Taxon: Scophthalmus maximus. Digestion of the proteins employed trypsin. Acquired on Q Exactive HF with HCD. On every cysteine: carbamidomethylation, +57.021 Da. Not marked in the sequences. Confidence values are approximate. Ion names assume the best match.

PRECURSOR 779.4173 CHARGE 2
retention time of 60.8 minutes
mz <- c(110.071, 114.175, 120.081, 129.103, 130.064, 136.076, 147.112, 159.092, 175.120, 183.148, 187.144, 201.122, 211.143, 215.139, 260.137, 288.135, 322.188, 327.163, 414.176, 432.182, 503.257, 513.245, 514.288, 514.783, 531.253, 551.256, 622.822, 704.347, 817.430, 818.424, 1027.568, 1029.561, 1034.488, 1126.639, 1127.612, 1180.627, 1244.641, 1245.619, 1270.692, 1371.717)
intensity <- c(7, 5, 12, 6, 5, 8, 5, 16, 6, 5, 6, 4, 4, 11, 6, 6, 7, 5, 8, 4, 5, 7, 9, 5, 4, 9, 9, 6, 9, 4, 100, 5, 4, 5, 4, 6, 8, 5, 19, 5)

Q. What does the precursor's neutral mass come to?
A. Multiplying (m/z − 1.00728) by 2 gives a neutral mass of 1556.820 Da.

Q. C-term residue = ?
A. The residue is arginine (R).

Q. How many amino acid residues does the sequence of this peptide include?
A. 13 amino acid residues.

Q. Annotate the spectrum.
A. 175.12 [y1 +R], 704.35 [y5], 817.43 [y6 +L], 1027.57 [y8 +PI], 514.29 [y8^2+], 1126.64 [y9 +V], 1270.69 [y11 +GS], 288.14 [b2 +WT], 432.18 [b4 +GS], 531.25 [b5 +V], 414.18 [b4-H2O], 513.25 [b5-H2O], 260.14 [a2], 503.26 [a5], 183.15 [int PI-CO], 211.14 [int PI], 159.09 [imm(W)]

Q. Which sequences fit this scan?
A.
1) WTGSVPILQQWSR	90%

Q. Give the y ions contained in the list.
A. y1, y5, y6, y8, y9 and y11.

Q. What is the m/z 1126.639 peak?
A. m/z 1126.639 corresponds to y9, i.e. the last 9 residues (VPILQQWSR), charge 1+.

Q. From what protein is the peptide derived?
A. protein-glutamine gamma-glutamyltransferase (tgm2l, A0A8D3AMK6), residues 261 to 273; it is shared, with other genes numbering 2.

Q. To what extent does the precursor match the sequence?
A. m/z calculated: 779.4123. Resulting error: +6.5 ppm.